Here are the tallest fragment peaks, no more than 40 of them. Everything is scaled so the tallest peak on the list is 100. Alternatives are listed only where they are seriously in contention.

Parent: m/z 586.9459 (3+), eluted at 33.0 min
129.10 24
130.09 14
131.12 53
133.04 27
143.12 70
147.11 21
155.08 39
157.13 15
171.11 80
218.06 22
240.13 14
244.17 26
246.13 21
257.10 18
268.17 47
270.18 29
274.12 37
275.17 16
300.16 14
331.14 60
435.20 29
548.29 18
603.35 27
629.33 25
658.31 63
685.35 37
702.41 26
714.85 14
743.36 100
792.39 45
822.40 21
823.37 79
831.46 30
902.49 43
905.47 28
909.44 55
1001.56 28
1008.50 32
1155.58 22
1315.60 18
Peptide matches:
- IC(cam)GIC(cam)FVSHHLC(cam)GAK	0.99
Elemental formula: C75H119N23O20S3
Monoisotopic mass: 1757.8164 Da
Mass error: -0.3 ppm
Explained intensity: 64%
Backbone bonds with an ion: 13 of 14
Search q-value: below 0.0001
Protein's organism: Cupriavidus necator
Observed mass: 1757.816 Da
Order taken from the database: G13-A14
Ion assignments:
- 129.10: y1-H2O
- 130.09: y1-NH3
- 133.04: C(cam) immonium
- 143.12: internal GI-CO
- 147.11: y1
- 171.11: internal GI
- 218.06: internal C(cam)G
- 246.13: a2
- 274.12: b2
- 275.17: y3
- 331.14: b3
- 435.20: y4
- 548.29: y5
- 658.31: y11^2
- 685.35: y6
- 714.85: y12^2
- 743.36: y13^2
- 822.40: y7
- 823.37: y14^2
- 909.44: y8
- 1008.50: y9
- 1155.58: y10
- 1315.60: y11

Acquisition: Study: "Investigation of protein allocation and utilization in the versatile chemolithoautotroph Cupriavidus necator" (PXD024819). Species of origin: Cupriavidus necator H16. Sample details: strain: H16 (DSM 428); genome: GCA_000009285.2; material: whole cells; setting: chemostat steady state; medium: minimal medium, ammonium limitation (fructose carbon source); dilution rate: 0.20 per hour. enzyme=trypsin. Fragment spectra were generated by HCD and measured on Q Exactive HF.